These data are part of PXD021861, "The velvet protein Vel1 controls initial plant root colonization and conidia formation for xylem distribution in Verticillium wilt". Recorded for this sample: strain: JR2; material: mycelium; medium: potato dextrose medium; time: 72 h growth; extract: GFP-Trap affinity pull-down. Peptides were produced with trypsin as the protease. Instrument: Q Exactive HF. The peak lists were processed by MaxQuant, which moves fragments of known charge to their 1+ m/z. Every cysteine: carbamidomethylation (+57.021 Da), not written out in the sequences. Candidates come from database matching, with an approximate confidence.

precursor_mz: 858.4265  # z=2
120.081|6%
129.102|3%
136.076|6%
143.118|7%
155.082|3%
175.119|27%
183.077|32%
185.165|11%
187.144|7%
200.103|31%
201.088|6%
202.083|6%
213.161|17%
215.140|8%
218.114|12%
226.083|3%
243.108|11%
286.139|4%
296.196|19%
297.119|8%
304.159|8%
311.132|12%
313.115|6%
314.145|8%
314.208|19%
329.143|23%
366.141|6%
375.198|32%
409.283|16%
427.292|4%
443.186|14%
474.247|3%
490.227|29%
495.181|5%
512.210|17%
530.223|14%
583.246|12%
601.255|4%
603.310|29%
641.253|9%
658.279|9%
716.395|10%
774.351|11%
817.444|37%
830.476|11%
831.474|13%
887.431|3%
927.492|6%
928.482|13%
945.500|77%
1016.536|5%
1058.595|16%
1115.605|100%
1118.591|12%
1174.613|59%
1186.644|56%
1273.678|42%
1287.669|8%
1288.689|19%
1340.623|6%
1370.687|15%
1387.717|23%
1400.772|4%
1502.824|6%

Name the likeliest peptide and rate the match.
[Acetyl]-SAQNSAGIQTLLDAER, 90%

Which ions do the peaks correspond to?
ion	m/z
y1 +R	175.119
y2 +E	304.159
y3 +A	375.198
y4 +D	490.227
y5 +L	603.310
y6 +L	716.395
y7 +T	817.444
y8 +Q	945.500
y9 +I	1058.595
y10 +G	1115.605
y11 +A	1186.644
y12 +S	1273.678
y13 +N	1387.717
b2 +[Acetyl]-SA	201.088
b3 +Q	329.143
b4 +N	443.186
b5 +S	530.223
b6 +A	601.255
b7 +G	658.279
y8-H2O	927.492
y8-NH3	928.482
y13-NH3	1370.687
b2-H2O	183.077
b3-H2O	311.132
b5-H2O	512.210
b6-H2O	583.246
b7-NH3	641.253
int TL-CO	187.144
int AQ	200.103
int NS	202.083
int TL	215.140
int QN	243.108
int AQN	314.145